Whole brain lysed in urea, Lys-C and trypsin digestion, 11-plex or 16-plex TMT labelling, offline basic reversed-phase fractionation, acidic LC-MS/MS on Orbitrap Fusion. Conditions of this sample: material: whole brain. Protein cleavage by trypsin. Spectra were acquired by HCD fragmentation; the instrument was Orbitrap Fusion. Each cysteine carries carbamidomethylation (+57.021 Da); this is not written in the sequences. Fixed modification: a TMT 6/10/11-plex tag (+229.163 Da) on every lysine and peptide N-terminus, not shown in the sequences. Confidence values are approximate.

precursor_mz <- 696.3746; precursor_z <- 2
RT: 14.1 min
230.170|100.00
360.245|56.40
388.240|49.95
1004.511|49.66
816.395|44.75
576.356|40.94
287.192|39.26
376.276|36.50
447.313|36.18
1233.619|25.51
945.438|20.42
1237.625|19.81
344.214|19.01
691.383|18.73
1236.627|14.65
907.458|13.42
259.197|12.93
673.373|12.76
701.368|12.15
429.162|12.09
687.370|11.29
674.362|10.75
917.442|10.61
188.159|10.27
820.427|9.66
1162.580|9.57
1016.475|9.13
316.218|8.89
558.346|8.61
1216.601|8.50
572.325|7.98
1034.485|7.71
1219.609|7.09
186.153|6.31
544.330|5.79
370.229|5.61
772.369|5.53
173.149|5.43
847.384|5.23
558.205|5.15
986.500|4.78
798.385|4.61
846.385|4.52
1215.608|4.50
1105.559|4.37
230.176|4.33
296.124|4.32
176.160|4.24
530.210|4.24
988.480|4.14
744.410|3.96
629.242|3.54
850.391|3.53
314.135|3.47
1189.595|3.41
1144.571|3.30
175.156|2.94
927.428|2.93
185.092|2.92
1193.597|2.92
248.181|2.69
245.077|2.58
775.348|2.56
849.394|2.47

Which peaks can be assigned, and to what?
y1 = 376.276 | y2 = 447.313 | y3 = 576.356 | y4 = 691.383 | y5 = 820.427 | y6 = 907.458 | y7 = 1004.511 | y8 = 1105.559 | b1 = 287.192 | b2 = 388.240 | b4 = 572.325 | b5 = 701.368 | b6 = 816.395 | b7 = 945.438 | b8 = 1016.475 | y3-H2O = 558.346 | y4-H2O = 673.373 | y4-NH3 = 674.362 | y7-H2O = 986.500 | b2-H2O = 370.229 | b6-H2O = 798.385 | b7-H2O = 927.428 | a1 = 259.197 | a2 = 360.245 | a4 = 544.330 | a7 = 917.442 | a8 = 988.480 | precursor-H2O 2+ = 687.370 | int PS = 185.092 | int ED = 245.077 | int PSE-H2O = 296.124 | int PSE = 314.135 | int PSED = 429.162 | int PSEDE = 558.205 | int PSEDEA = 629.242 | tag ion = 230.170

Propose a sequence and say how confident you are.
GTPSEDEAK, probability 99%